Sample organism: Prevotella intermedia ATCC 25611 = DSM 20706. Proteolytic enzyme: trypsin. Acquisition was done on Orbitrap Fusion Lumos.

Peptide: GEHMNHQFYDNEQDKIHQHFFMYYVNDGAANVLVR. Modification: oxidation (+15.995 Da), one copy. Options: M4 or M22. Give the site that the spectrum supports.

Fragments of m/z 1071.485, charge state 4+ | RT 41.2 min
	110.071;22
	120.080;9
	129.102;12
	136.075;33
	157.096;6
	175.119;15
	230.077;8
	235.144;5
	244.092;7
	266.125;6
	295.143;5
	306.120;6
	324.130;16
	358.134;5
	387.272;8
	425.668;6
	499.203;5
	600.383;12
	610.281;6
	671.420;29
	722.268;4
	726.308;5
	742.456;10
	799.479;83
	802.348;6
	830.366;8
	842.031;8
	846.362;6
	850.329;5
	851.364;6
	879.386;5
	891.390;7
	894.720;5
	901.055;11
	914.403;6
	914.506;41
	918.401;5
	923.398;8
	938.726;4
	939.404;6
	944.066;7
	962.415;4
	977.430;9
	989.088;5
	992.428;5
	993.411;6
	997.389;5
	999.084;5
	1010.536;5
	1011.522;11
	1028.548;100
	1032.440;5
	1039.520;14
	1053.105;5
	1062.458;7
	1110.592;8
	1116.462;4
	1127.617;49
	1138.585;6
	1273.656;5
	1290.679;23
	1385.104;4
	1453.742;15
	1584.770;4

The modification lies on M4, hence GEHM[Oxidation]NHQFYDNEQDKIHQHFFMYYVNDGAANVLVR. Checked against b7^2 at 425.668, b19^3 at 802.348 and b20^3 at 851.364: M4 fits, no fit for M22.

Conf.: confident
Peaks accounted for:
  110.07 imm H
  120.08 imm F
  136.08 imm Y
  175.12 y1
  230.08 DN internal
  244.09 NE internal
  266.13 HQ internal
  295.14 FF internal
  306.12 b3-H2O
  324.13 b3
  358.13 NDGA internal
  387.27 y3
  425.67 b7^2
  499.20 b8^2
  600.38 y5
  671.42 y6
  722.27 b6
  742.46 y7
  799.48 y8
  802.35 b19^3
  850.33 b7
  851.36 b20^3
  914.51 y9
  944.07 b22^3
  993.41 b16-NH3^2
  997.39 b8
  1010.54 y10-H2O
  1011.52 y10-NH3
  1028.55 y10
  1110.59 y11-NH3
  1127.62 y11
  1273.66 y12-NH3
  1290.68 y12
  1453.74 y13
  1584.77 y14